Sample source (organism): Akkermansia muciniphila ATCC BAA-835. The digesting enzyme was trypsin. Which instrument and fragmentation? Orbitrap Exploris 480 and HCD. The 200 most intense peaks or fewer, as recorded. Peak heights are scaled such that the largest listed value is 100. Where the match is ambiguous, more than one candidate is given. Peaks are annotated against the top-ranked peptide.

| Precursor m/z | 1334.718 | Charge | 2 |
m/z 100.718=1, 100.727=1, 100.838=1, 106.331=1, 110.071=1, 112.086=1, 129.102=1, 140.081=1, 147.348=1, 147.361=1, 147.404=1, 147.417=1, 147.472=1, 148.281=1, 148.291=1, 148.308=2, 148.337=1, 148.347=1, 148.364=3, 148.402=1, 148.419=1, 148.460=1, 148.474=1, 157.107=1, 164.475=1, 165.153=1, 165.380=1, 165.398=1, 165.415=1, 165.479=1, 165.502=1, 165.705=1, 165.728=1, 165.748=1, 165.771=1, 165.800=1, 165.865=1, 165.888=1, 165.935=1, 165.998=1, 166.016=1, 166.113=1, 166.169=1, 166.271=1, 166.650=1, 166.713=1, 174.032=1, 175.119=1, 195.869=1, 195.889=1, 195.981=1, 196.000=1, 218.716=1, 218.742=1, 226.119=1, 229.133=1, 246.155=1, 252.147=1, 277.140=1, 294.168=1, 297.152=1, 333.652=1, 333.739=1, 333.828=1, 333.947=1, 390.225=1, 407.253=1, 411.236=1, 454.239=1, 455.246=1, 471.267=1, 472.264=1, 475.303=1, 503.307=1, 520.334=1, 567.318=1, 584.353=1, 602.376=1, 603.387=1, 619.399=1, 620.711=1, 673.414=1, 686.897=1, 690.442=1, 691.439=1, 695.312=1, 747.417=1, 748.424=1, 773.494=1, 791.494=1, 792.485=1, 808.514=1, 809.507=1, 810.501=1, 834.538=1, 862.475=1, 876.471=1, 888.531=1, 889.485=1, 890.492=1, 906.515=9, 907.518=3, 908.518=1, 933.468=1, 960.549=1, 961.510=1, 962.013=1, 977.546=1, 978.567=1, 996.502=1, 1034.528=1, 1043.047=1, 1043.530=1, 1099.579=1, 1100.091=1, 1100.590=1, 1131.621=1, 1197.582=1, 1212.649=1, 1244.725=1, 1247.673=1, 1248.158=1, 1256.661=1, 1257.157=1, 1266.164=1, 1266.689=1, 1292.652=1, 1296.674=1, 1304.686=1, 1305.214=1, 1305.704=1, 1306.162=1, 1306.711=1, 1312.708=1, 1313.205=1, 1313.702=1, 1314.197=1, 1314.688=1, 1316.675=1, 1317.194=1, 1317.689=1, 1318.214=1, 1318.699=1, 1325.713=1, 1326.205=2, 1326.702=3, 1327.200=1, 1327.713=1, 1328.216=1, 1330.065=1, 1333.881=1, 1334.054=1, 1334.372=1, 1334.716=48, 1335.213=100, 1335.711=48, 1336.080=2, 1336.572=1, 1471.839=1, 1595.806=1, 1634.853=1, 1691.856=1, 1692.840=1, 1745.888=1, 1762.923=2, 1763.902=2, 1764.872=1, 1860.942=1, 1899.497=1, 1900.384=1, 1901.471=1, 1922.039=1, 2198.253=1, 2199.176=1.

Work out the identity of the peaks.
y1 175.119; y2 246.155; y4 471.267; y5 584.353; y6 747.417; y7 876.471; y8 933.468; y9 1034.528; y10 1197.582; y11 1296.674; y15 1691.856; y16 1762.923; y23++ 1266.164; b2 294.168; b3 407.253; b4 520.334; b5 619.399; b6 690.442; b7 791.494; b8 906.515; b9 977.546; b11 1131.621; b12 1244.725; b13++ 686.897; b14 1471.839; b18 1922.039; b18++ 961.510; b19++ 1043.047; b20++ 1099.579; b23++ 1247.673; y1-H2O 157.107; y2-NH3 229.133; y4-NH3 454.239; y5-NH3 567.318; y16-NH3 1745.888; y17-NH3 1860.942; b2-NH3 277.140; b3-NH3 390.225; b4-NH3 503.307; b5-NH3 602.376; b6-NH3 673.414; b8-NH3 889.485; prec-H2O++ 1325.713; prec-NH3++ 1326.205; prec++ 1334.716; int. PQ 226.119; imm H 110.071; imm R-NH3 112.086; y4-NH3 isotope 455.246; b6 isotope 691.439; y6 isotope 748.424; b8-NH3 isotope 890.492; b8 isotope 907.518; b8 2nd isotope 908.518; b18++ isotope 962.013; prec-NH3++ isotope 1326.702; prec-NH3++ 2nd isotope 1327.200; prec-NH3++ 3rd isotope 1327.713; prec++ isotope 1335.213; prec++ 2nd isotope 1335.711

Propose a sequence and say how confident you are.
HRLIVATDAPGLQVYTGEYLPQAR
Estimated probability: 99%

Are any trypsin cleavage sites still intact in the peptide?
The number of missed sites is 1: after R2.

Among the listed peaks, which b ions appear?
b2, b3, b4, b5, b6, b7, b8, b9, b11, b12, b13, b14, b18, b19, b20 and b23.

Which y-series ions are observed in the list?
y1, y2, y4, y5, y6, y7, y8, y9, y10, y11, y15, y16 and y23.

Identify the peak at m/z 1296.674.
mz=1296.674; ion=y11; description=the last 11 residues (VYTGEYLPQAR), charge 1+